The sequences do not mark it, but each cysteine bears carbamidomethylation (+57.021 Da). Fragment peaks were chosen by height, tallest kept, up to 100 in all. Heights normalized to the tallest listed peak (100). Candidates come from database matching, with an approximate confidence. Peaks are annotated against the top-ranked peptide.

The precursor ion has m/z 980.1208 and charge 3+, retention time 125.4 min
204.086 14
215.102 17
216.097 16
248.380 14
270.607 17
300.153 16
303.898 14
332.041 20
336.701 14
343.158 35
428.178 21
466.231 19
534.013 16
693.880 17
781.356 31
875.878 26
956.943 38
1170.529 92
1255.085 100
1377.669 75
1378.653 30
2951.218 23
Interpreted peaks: {"b2": 215.102, "int QS": 216.097, "b3": 343.158, "int PSEN": 428.178, "y4": 466.231, "y17(2+)": 956.943, "y21(2+)": 1170.529}
Leading candidate: DVQSPAPSENPDVSHPEEESNIIMSTK with an M+1 precursor
Certainty: tentative

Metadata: The biological source of the sample is Homo sapiens. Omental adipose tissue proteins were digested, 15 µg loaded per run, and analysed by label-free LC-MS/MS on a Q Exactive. Conditions of this sample: material: omental adipose tissue; method: label-free, Q Exactive. The sample was digested using trypsin. The spectra were recorded with HCD fragmentation.